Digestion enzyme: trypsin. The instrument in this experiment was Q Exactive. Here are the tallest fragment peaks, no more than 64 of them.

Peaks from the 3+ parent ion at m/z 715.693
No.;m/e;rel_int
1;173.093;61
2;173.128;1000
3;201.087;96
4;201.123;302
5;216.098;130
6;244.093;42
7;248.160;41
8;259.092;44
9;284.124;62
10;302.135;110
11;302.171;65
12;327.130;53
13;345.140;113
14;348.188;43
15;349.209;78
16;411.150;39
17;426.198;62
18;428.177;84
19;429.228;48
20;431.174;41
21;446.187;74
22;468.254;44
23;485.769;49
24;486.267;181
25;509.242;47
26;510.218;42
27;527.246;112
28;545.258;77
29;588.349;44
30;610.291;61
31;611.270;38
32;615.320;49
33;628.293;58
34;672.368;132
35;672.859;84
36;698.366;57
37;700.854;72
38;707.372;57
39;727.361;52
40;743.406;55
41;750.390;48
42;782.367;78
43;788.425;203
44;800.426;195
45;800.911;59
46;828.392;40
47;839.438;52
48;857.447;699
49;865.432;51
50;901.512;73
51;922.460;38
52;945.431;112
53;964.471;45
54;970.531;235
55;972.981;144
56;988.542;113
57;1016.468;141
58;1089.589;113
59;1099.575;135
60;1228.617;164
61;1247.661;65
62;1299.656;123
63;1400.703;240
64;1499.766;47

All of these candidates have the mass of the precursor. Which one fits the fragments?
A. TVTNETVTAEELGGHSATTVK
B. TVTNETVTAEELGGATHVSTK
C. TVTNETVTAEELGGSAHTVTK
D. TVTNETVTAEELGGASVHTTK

Option D. Counting the matched b and y ions gives 20 for A, 22 for B, 21 for C and 24 for D.

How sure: near certain
Assigned peaks:
- 173.09: internal TA
- 173.13: a2
- 201.09: internal AE
- 201.12: b2
- 216.10: internal TN
- 244.09: internal NE
- 248.16: y2
- 259.09: internal EE
- 284.12: internal TAE-H2O
- 302.14: internal TAE
- 302.17: b3
- 327.13: internal TNE-H2O
- 345.14: internal TNE
- 349.21: y3
- 429.23: y9(2+)
- 431.17: internal TAEE
- 446.19: internal TNET
- 468.25: y4-H2O
- 485.77: y10(2+)
- 486.27: y4
- 527.25: b5-H2O
- 545.26: b5
- 628.29: b6-H2O
- 672.37: y6
- 700.85: y14(2+)
- 727.36: b7-H2O
- 743.41: y7
- 750.39: y15(2+)
- 800.43: y8
- 800.91: y16(2+)
- 839.44: y9-H2O
- 857.45: y9
- 865.43: y17(2+)
- 922.46: y18(2+)
- 964.47: y19-NH3(2+)
- 970.53: y10
- 972.98: y19(2+)
- 1099.58: y11
- 1228.62: y12
- 1299.66: y13
- 1400.70: y14
- 1499.77: y15